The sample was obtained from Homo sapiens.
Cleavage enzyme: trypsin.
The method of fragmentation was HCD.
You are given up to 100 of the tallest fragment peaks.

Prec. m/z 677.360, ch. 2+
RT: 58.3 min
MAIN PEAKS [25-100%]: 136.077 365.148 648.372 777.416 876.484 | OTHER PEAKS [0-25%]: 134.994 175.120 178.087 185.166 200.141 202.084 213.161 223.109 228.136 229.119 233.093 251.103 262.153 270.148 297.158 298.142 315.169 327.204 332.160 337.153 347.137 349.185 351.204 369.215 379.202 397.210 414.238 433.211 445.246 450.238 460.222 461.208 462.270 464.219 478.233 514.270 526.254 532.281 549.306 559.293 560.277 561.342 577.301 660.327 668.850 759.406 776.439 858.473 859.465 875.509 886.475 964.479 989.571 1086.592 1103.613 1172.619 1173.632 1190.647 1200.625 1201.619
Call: YSNLVQ(+0.98)SVLSSR
Estimated probability: 99%
Modified residues: deamidation on Q6; Intensity explained: 91%; Backbone bonds with an ion: 11 of 11; From protein: Mitochondrial genome maintenance exonuclease 1 (MGME1, Q9BQP7); Location: 52-63; Taxon: Homo sapiens; Observed mass: 1352.705 Da
Ions assigned: 136.077 [imm(Y)], 175.120 [y1], 185.166 [internal LV-CO], 200.141 [internal NL-CO], 202.084 [internal SN], 213.161 [internal LV], 223.109 [a2], 228.136 [internal NL], 229.119 [internal VQ(+0.98)], 233.093 [b2-H2O], 251.103 [b2], 262.153 [y2], 297.158 [internal SNL-H2O], 315.169 [internal SNL], 327.204 [internal NLV], 332.160 [y3-NH3], 337.153 [a3], 347.137 [b3-H2O], 349.185 [y3], 365.148 [b3], 414.238 [internal SNLV], 445.246 [y4-NH3], 450.238 [a4], 460.222 [b4-H2O], 461.208 [b4-NH3], 462.270 [y4], 478.233 [b4], 549.306 [a5], 559.293 [b5-H2O], 560.277 [b5-NH3], 561.342 [y5], 577.301 [b5], 648.372 [y6], 668.850 [parent-NH3^2+], 759.406 [y7-H2O], 777.416 [y7], 858.473 [y8-H2O], 859.465 [y8-NH3], 876.484 [y8], 989.571 [y9], 1086.592 [y10-NH3], 1103.613 [y10], 1190.647 [y11]